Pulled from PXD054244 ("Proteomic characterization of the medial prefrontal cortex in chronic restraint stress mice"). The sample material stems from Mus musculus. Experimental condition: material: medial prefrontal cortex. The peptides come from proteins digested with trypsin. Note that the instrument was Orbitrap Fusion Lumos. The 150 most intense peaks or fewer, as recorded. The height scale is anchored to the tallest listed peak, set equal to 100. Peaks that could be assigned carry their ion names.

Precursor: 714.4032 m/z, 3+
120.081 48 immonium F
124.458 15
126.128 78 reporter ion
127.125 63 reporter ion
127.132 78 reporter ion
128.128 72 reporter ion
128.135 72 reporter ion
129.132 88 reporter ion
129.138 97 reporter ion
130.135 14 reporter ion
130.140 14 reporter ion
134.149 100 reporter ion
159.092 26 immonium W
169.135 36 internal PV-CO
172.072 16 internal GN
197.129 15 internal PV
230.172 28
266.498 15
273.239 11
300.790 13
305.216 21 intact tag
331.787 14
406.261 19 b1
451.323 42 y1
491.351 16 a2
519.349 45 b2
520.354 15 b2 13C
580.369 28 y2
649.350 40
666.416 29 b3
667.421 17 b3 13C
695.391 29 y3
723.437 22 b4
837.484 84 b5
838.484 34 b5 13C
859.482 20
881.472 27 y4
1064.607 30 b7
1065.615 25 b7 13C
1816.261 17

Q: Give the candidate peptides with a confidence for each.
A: [+304.2071]-TIFGNLNPVWDEK[+304.2071] [99%]

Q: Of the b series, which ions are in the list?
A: b1, b2, b3, b4, b5 and b7.

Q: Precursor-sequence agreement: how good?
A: Since the calculated m/z is 714.4011, the error works out to +3.0 ppm.

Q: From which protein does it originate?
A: Protein unc-13 homolog C (Unc13c, Q8K0T7), residues 1254 to 1266.